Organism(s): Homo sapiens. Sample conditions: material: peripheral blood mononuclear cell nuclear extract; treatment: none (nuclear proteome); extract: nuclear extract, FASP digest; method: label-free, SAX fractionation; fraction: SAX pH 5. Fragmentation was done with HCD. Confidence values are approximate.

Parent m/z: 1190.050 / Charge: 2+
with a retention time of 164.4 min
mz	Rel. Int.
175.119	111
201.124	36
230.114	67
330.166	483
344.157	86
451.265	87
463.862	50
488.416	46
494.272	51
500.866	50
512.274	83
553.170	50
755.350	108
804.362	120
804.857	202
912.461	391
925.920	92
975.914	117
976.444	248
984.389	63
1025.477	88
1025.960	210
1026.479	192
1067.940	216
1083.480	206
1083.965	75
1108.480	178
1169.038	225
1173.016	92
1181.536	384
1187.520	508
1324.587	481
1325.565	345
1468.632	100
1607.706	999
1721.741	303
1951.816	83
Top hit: TLDVTQNPWHC(+57.02)DC(+57.02)SLTYLR (confidence 99%)
Modifications: carbamidomethylation on C11 and carbamidomethylation on C13 | Formula: C102H155N29O33S2 | Calculated monoisotopic mass: 2378.0784 Da | Bond coverage: 9 of 18 | Source protein: Platelet glycoprotein IX (GP9, P14770) | Location: 79-97 | Species: Homo sapiens | Measured neutral mass: 2378.085 Da
Annotated peaks: 1607.706: y12, 1187.520: y9, 330.166: b3, 1324.587: y10, 912.461: y7, 1181.536: precursor-NH3^2, 1721.741: y13, 804.857: y12^2 isotope, 804.362: y12^2, 975.914: y15^2, 175.119: y1, 755.350: b7-NH3, 1025.477: y16^2, 451.265: y3, 344.157: TQN internal, 512.274: b5-H2O, 230.114: TQ internal, 201.124: VT internal